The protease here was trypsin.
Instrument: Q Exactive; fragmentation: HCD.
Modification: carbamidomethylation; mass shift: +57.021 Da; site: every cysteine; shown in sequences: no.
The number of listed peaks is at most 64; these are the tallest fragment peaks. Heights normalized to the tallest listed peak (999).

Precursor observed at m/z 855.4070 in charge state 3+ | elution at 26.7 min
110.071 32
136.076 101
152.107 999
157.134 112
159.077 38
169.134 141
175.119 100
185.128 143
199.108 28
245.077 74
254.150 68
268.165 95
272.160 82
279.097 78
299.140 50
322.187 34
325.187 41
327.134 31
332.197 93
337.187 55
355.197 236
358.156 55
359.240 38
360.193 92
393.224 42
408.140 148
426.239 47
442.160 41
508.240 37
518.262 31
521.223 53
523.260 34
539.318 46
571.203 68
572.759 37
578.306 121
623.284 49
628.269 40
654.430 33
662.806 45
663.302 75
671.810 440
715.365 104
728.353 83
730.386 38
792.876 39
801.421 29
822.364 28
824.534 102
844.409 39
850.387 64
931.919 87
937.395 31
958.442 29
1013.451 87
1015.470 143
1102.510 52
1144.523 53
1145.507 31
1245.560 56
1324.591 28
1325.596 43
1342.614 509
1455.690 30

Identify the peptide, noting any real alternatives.
* LASAK[Crotonyl]YYDELPTEGNEHGQAFR (99%)

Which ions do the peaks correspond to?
[(1342.614, "y12"), (671.810, "y12^2"), (355.197, "int SAK[Crotonyl]"), (408.140, "int YDE"), (1015.470, "y9"), (185.128, "b2"), (578.306, "y5"), (157.134, "a2"), (715.365, "y6"), (136.076, "imm Y"), (175.119, "y1"), (268.165, "int AK[Crotonyl]"), (332.197, "int K[Crotonyl]Y-CO"), (360.193, "int K[Crotonyl]Y"), (931.919, "y16^2"), (1013.451, "y17^2"), (728.353, "y13^2"), (272.160, "b3"), (279.097, "int YD"), (663.302, "y12-NH3^2"), (245.077, "int DE"), (254.150, "b3-H2O"), (571.203, "int YYDE"), (850.387, "y15^2"), (1245.560, "y11"), (337.187, "int SAK[Crotonyl]-H2O"), (1144.523, "y10"), (521.223, "int YDEL"), (1102.510, "y18-H2O^2"), (299.140, "int YY-CO"), (623.284, "y11^2"), (539.318, "b5"), (662.806, "y12-H2O^2"), (1325.596, "y12-NH3"), (393.224, "y3"), (325.187, "b4-H2O"), (442.160, "int YYD"), (844.409, "y7"), (792.876, "y14^2"), (159.077, "int AS"), (508.240, "y9^2"), (572.759, "y10^2"), (322.187, "y2"), (110.071, "imm H"), (327.134, "int YY"), (518.262, "int SAK[Crotonyl]Y"), (1455.690, "y13"), (958.442, "y8"), (199.108, "int PT")]

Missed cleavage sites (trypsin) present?
No missed sites.

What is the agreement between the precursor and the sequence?
Against the calculated m/z of 855.4066, the error is +0.5 ppm.